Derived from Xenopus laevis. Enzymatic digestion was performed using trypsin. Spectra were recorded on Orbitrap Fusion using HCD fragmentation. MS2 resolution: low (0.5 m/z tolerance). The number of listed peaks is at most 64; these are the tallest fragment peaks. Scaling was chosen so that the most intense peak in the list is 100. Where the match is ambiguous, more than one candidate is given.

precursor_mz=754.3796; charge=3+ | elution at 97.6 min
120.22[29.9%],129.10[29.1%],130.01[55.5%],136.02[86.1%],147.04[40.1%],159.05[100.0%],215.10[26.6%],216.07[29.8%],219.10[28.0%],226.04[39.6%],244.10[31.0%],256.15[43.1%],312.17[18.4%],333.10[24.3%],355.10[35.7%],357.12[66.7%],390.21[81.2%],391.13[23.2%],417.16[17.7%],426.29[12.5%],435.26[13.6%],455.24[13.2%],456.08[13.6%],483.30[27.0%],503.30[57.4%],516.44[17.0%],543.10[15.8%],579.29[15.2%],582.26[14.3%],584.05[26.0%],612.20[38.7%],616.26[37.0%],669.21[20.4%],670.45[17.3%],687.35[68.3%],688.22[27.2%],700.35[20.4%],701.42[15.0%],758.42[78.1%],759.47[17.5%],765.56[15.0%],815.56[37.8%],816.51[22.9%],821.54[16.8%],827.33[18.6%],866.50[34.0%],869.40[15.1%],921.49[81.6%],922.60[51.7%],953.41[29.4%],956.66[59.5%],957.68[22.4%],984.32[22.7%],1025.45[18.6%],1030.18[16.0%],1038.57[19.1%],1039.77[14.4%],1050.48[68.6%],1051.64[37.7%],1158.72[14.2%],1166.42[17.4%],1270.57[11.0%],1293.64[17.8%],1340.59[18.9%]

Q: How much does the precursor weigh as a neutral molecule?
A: Computed: 2260.117 Da. Method: (m/z − 1.00728) × 3.

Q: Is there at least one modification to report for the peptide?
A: No reportable modification.

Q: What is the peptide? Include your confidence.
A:
1. AALTPQEQEGWEYAALIGWK (confidence 0.99)

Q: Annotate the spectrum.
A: 130.01 [y1-NH3], 136.02 [imm Y], 147.04 [y1], 159.05 [imm W], 256.15 [b3], 333.10 [y2], 357.12 [b4], 390.21 [y3], 391.13 [y3 iso1], 503.30 [y4], 582.26 [b6], 616.26 [y5], 687.35 [y6], 688.22 [y6 iso1], 758.42 [y7], 759.47 [y7 iso1], 921.49 [y8], 922.60 [y8 iso1], 953.41 [y16^2], 1025.45 [b10], 1050.48 [y9], 1051.64 [y9 iso1], 1293.64 [y11], 1340.59 [b12]